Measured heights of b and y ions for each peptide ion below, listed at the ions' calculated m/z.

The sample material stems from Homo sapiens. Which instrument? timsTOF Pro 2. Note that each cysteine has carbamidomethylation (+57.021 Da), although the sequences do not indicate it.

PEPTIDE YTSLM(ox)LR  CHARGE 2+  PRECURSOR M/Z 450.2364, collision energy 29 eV
736.402; 86 "y6",
635.354; 100 "y5",
548.323; 35 "y4",
435.238; 16 "y3",
288.203; 33 "y2"

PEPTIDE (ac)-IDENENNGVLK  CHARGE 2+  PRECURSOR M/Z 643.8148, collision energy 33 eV
887.458; 33 "y8",
773.415; 100 "y7",
644.373; 96 "y6",
643.257; 48 "b5",
514.214; 71 "b4"

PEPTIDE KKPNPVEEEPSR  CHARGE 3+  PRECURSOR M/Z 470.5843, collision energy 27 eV
942.453; 26 "y8",
922.499; 90 "b8",
845.400; 22 "y7",
793.457; 33 "b7",
746.332; 100 "y6",
664.414; 33 "b6",
618.317; 36 "b11^2",
617.289; 51 "y5",
565.346; 24 "b5",
488.246; 62 "y4",
468.293; 21 "b4",
359.204; 26 "y3",
332.711; 59 "b6^2",
283.176; 54 "b5^2"

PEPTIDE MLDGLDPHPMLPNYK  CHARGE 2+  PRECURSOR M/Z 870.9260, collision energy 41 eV
1431.676; 26 "b13",
1220.580; 22 "b11",
1211.588; 36 "y10",
1096.561; 90 "y9",
879.403; 88 "b8",
862.449; 39 "y7",
645.291; 46 "b6",
634.356; 52 "y5",
530.264; 64 "b5",
521.272; 25 "y4",
424.219; 53 "y3",
417.180; 100 "b4"

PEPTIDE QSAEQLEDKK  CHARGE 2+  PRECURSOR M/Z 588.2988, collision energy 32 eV
960.500; 54 "y8",
786.363; 100 "b7",
760.420; 60 "y6",
632.361; 37 "y5",
519.277; 39 "y4",
275.208; 26 "y2"